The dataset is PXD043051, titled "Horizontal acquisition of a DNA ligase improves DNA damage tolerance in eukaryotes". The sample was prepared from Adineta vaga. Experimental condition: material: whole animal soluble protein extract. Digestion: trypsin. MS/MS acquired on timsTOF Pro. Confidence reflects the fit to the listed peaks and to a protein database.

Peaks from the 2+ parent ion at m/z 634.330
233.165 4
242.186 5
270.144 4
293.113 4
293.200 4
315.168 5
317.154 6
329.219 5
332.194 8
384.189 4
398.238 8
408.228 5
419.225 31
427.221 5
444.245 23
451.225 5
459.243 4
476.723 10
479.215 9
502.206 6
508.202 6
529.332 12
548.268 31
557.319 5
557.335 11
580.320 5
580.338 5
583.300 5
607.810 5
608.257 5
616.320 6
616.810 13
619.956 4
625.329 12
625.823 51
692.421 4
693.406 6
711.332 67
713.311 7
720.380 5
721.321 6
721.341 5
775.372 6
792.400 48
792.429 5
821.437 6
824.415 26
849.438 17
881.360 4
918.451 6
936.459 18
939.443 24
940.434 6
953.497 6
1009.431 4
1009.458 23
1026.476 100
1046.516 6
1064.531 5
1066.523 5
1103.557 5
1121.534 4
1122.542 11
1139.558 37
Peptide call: KLSDIYESQGK - 0.99
Modified residues: none
Monoisotopic mass: 1266.6456 Da
Intensity explained: 70%
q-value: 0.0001
Precursor neutral mass: 1266.645 Da
Annotated peaks: y9 at 1026.476 | y6 at 711.332 | prec-NH3²⁺ at 625.823 | y10 at 1139.558 | y4 at 419.225 | y5 at 548.268 | y7 at 824.415 | y8 at 939.443 | b4 at 444.245 | y9-NH3 at 1009.458 | b8 at 936.459 | b7 at 849.438 | prec-H2O²⁺ at 625.329 | a5 at 529.332 | y10-NH3 at 1122.542 | b5 at 557.335 | internal SDIY at 479.215 | y3 at 332.194 | b8-H2O at 918.451 | b9-H2O at 1046.516 | a7 at 821.437 | internal YESQ at 508.202 | b9 at 1064.531 | b2 at 242.186 | b3 at 329.219 | y3-NH3 at 315.168 | b4-NH3 at 427.221 | internal YE at 293.113